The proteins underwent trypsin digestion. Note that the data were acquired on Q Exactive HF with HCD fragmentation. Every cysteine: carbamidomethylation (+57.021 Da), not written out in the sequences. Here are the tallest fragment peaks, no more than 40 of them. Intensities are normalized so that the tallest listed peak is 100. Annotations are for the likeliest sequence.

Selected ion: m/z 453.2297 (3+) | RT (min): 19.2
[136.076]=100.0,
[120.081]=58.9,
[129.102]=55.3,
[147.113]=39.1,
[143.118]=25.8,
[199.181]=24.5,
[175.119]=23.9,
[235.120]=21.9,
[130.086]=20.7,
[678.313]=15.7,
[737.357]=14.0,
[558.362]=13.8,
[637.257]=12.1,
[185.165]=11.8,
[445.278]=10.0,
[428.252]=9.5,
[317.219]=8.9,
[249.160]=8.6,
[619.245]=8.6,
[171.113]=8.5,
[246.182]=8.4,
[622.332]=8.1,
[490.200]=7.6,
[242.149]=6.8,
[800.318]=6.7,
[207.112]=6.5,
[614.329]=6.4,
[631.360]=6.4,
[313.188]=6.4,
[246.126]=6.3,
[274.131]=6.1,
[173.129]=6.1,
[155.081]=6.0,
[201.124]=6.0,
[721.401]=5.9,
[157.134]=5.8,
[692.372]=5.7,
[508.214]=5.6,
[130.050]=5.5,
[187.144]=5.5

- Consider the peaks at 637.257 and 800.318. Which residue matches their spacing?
  The distance between the peaks is 163.061, which fits the residue mass of tyrosine (Y), 163.063.

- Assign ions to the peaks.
  147.113 is y1 +K, 246.182 is y2 +V, 317.219 is y3 +A, 445.278 is y4 +Q, 558.362 is y5 +L, 235.120 is b2 +HP, 508.214 is b5 +GES, 637.257 is b6 +E, 800.318 is b7 +Y, 129.102 is y1-18, 130.086 is y1-17, 428.252 is y4-17, 274.131 is b3-18, 490.200 is b5-18, 619.245 is b6-18, 143.118 is internal-AV-28, 155.081 is internal-PG, 171.113 is internal-AV, 242.149 is internal-LQ, 313.188 is internal-LQA, 136.076 is imm. Y

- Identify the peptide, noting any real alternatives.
  - HPGESEYLQAVK, near certain

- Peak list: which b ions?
  b2, b5, b6 and b7.